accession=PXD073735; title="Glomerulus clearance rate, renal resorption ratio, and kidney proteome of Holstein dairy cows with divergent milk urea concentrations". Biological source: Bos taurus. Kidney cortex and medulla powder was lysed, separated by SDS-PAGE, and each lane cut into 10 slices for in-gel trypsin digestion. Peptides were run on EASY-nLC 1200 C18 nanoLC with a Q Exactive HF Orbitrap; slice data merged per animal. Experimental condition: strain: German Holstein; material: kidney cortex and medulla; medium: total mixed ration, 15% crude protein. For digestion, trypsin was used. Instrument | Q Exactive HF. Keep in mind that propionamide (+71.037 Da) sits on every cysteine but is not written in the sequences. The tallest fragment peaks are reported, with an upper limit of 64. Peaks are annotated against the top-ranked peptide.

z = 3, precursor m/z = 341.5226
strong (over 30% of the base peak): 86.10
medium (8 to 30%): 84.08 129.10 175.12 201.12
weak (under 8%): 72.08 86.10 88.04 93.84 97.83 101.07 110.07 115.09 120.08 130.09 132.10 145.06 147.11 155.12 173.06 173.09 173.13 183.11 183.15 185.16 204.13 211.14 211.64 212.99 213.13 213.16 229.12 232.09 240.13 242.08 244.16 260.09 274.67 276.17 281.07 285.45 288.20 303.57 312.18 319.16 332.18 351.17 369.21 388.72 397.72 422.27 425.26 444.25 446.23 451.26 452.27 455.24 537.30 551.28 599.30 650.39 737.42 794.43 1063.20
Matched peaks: 84.08 = imm. K-NH3, 86.10 = imm. L/I, 88.04 = imm. D, 120.08 = imm. F, 129.10 = y(1)-H2O, 130.09 = y(1)-NH3, 145.06 = int. GS, 147.11 = y(1), 173.06 = int. DG, 201.12 = a(2), 211.64 = y(3)++, 229.12 = b(2), 242.08 = int. DGS-H2O, 260.09 = int. DGS, 276.17 = int. FK, 369.21 = y(6)++, 388.72 = y(7)-H2O++, 397.72 = y(7)++, 422.27 = y(3), 446.23 = y(8)-H2O++, 455.24 = y(8)++, 537.30 = y(4), 650.39 = y(5), 737.42 = y(6), 794.43 = y(7)
Sequences that fit:
- LDGSLDFKK (99%)
PTMs: none; Formula: C46H75N11O15; Explained intensity: 69%; Cleavages seen: 7 of 8; Taxon: Bos taurus; Precursor neutral mass: 1021.546 Da